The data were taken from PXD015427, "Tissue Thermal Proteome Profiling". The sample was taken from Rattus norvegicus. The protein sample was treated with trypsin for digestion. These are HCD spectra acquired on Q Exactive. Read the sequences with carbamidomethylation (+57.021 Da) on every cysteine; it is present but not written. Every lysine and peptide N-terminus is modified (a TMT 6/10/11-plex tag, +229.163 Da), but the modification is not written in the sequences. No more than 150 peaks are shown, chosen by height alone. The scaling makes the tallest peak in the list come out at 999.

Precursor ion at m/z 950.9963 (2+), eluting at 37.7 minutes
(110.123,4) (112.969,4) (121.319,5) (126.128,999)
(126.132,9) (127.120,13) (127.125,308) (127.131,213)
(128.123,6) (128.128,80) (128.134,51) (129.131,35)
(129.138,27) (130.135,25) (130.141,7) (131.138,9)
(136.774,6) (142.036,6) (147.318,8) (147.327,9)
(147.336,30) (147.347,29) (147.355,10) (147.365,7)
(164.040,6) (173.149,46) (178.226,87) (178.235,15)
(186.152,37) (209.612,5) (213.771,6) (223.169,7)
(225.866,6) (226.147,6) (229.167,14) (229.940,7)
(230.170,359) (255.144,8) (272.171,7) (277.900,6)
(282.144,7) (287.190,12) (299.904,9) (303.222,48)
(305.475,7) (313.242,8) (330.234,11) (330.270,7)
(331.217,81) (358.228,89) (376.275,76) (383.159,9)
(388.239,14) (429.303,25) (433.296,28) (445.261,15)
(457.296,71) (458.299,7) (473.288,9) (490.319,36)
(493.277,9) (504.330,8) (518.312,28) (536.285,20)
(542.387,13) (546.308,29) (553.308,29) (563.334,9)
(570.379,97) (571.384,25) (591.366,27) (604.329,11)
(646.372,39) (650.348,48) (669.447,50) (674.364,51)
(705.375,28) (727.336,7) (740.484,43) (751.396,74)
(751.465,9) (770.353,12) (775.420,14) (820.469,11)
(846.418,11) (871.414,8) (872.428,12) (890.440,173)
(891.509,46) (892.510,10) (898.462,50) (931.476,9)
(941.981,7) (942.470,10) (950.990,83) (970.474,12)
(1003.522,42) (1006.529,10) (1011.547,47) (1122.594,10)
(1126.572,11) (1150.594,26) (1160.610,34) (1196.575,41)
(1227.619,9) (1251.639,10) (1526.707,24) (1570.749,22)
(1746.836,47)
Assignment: TGGTQTDLFTCNK
How sure: confident
Elemental formula: C75[13C]8H135N19[15N]2O27S
Precursor mass error: +0.8 ppm
Matched intensity: 70%
Bonds covered: 12 of 12
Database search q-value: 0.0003
Protein: Transcription elongation factor A protein 2 (Tcea2, Q63799)
Location: 251-263
Taxon: Rattus norvegicus
Order not shown by the fragments: none
Peak identities: y1 (376.28); y2 (490.32); y3 (650.35); y4 (751.40); y5 (898.46); y6 (1011.55); y7 (1126.57); y8 (1227.62); b1 (331.22); b2 (388.24); b3 (445.26); b4 (546.31); b5 (674.36); b6 (775.42); b7 (890.44); b8 (1003.52); b9 (1150.59); b10 (1251.64); y2-NH3 (473.29); b7-H2O (872.43); a1 (303.22); a4 (518.31); a5 (646.37); a9 (1122.59); prec-H2O^2 (941.98); prec-NH3^2 (942.47); prec^2 (950.99); intact tag (230.17); tag reporter (126.13); tag reporter (126.13); tag reporter (127.12); tag reporter (127.13); tag reporter (127.13); tag reporter (128.12); tag reporter (128.13); tag reporter (128.13); tag reporter (129.13); tag reporter (129.14); tag reporter (130.14); tag reporter (130.14); tag reporter (131.14)